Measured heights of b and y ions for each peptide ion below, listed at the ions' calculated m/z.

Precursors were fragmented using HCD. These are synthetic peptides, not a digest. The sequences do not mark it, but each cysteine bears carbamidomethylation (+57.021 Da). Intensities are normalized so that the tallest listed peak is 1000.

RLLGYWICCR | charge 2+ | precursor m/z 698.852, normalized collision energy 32
175.119, 974 y1
270.192, 155 b2
335.150, 260 y2
383.277, 157 b3
395.224, 108 b6²⁺
440.298, 104 b4
495.180, 218 y3
603.361, 415 b5
608.264, 221 y4
789.441, 778 b6
794.344, 350 y5
902.525, 875 b7
957.407, 128 y6
1014.428, 554 y7
1062.555, 417 b8
1127.512, 753 y8
1222.586, 268 b9
1240.597, 1000 y9

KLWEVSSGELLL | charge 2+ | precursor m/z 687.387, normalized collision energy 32
132.102, 79 y1
242.186, 20 b2
245.186, 285 y2
358.270, 12 y3
428.266, 37 b3
508.756, 41 b9²⁺
557.308, 64 b4
565.298, 17 b10²⁺
621.840, 14 b11²⁺
656.377, 191 b5
743.409, 60 b6
830.441, 59 b7
887.462, 98 b8
1016.505, 1000 b9
1129.589, 920 b10
1242.673, 64 b11

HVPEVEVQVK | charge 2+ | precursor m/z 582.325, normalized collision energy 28
147.113, 19 y1
237.135, 584 b2
246.181, 8 y2
374.240, 21 y3
464.261, 41 y8²⁺
473.308, 30 y4
513.795, 14 y9²⁺
602.351, 14 y5
691.341, 13 b6
701.419, 18 y6
790.409, 13 b7
830.462, 9 y7
918.468, 17 b8
927.515, 1000 y8
1017.536, 11 b9
1026.583, 32 y9

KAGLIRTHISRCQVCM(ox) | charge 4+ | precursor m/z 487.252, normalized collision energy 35
166.053, 1000 y1
200.139, 53 b2
257.161, 5 b3
293.184, 5 b8³⁺
320.219, 8 b6²⁺
326.084, 362 y2
411.923, 6 b11³⁺
425.152, 14 y3
439.272, 98 b8²⁺
465.266, 108 b12³⁺
495.814, 17 b9²⁺
507.953, 541 b13³⁺
540.975, 379 b14³⁺
582.957, 9 y14³⁺
594.319, 87 b15³⁺
606.636, 8 y15³⁺
697.396, 360 b12²⁺
761.425, 119 b13²⁺
810.959, 31 b14²⁺
956.375, 6 y7

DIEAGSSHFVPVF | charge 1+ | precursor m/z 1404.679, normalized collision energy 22
745.403, 38 y6
797.342, 62 b8
944.411, 210 b9
976.489, 13 y9
1043.479, 1000 b10
1047.526, 25 y10
1140.532, 15 b11
1176.568, 15 y11
1239.600, 102 b12
1289.652, 27 y12

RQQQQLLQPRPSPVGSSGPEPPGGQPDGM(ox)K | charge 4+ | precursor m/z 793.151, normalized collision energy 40
147.113, 242 y1
271.146, 56 b4²⁺
285.167, 78 b2
335.175, 119 b5²⁺
351.170, 257 y3
391.717, 79 b6²⁺
413.226, 70 b3
451.705, 469 y9²⁺
500.232, 1000 y10²⁺
541.284, 107 b4
563.249, 513 y5
638.865, 103 b10²⁺
669.343, 199 b5
730.908, 276 b12²⁺
782.427, 169 b6
805.351, 239 y8
828.968, 222 b14²⁺
857.479, 359 b15²⁺
895.511, 210 b7
900.995, 98 b16²⁺
902.404, 489 y9
944.511, 159 b17²⁺
973.022, 808 b18²⁺
999.456, 462 y10
1023.569, 316 b8
1086.069, 655 b20²⁺

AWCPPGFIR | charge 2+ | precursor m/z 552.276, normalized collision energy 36
175.119, 71 y1
258.124, 346 b2
288.203, 17 y2
295.176, 71 y5²⁺
343.703, 135 y6²⁺
418.154, 54 b3
423.718, 15 y7²⁺
435.271, 15 y3
492.293, 71 y4
589.346, 382 y5
686.398, 1000 y6
846.429, 412 y7